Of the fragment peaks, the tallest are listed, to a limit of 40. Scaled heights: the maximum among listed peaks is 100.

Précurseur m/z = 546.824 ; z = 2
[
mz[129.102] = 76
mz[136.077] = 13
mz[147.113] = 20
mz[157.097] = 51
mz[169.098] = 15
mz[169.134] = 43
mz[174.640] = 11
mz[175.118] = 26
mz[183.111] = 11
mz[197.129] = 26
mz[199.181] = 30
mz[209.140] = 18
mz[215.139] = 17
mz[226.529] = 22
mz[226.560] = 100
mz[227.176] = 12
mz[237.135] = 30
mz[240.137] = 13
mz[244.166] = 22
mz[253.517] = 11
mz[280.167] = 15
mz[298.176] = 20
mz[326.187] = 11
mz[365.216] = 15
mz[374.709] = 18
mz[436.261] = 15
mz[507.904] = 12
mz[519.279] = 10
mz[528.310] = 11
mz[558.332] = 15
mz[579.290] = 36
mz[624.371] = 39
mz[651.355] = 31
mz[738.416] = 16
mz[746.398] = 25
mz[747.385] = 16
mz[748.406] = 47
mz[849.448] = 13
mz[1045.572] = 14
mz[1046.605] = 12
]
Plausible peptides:
  LLQNPPSVPK (99%)
Chemical formula: C50H85N13O14
Bonds covered: 5 of 9
Protein: SnoaL-like domain-containing protein (FOMPIDRAFT_1046299, S8FRG4)
Neutral mass: 1091.633 Da
Peak labels: 147.113 = y1 | 244.166 = y2 | 624.371 = y6 | 738.416 = y7 | 227.176 = b2 | 129.102 = y1-H2O | 849.448 = y8-NH3 | 199.181 = a2

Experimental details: The sample originates from Fomitopsis pinicola. Protease for the digest: trypsin. The instrument used was Orbitrap Exploris 480.